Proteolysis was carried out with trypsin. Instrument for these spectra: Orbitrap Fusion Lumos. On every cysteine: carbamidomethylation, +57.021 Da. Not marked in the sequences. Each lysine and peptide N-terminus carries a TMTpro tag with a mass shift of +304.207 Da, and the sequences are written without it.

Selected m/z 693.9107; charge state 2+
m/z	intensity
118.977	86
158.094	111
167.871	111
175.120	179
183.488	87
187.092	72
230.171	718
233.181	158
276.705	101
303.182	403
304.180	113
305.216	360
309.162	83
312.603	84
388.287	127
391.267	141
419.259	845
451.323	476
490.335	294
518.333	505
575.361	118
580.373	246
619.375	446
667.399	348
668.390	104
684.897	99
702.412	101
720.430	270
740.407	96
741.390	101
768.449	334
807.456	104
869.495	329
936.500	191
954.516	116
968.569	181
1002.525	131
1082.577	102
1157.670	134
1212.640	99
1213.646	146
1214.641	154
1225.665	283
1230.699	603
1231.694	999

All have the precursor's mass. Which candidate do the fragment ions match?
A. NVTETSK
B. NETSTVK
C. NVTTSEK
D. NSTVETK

NVTTSEK, choice C.

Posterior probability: 0.99
Peak labels: whole tag at 305.216, a1 at 391.267, b1 at 419.259, y1 at 451.323, a2 at 490.335, b2 at 518.333, y2 at 580.373, b3 at 619.375, y3 at 667.399, prec-H2O++ at 684.897, b4-H2O at 702.412, b4 at 720.430, y4 at 768.449, b5 at 807.456, y5 at 869.495, b6 at 936.500, y6 at 968.569